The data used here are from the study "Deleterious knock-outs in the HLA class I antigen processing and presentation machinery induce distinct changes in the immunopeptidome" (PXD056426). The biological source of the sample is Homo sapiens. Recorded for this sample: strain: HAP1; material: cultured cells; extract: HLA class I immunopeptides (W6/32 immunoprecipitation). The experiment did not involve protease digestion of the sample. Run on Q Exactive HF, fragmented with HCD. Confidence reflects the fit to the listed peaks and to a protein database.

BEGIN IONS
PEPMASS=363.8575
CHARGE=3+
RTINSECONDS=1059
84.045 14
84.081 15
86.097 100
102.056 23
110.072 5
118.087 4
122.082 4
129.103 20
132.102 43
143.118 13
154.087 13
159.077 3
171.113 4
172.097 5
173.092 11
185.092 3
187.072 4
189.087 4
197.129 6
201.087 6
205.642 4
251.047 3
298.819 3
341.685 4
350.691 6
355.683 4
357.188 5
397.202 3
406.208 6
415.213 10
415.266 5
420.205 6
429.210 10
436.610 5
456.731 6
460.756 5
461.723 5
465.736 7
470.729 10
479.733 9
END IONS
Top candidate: AERKGGEETL
Confidence: very likely, 90%
Alternatives: none found
PTMs: none; Monoisotopic mass: 1088.5462 Da; Mass error: +4.1 ppm; Intensity explained: 63%; Bond coverage: 4 of 9; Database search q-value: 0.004; From protein: Paralemmin-3 (PALM3, A6NDB9); Position in protein: 506-515; Taxon: Homo sapiens; Order not shown by the fragments: A1-E2, K4-E8
Explained peaks:
L/I immonium 86.10
y1 132.10
E immonium 102.06
K-NH3 immonium 84.08
E-H2O immonium 84.05
a2 173.09
b8++ 429.21
b9-H2O++ 470.73
b9++ 479.73
b2 201.09
b8-H2O++ 420.21
b3 357.19
int(GE) 187.07
b7-H2O++ 355.68
int(GE-CO) 159.08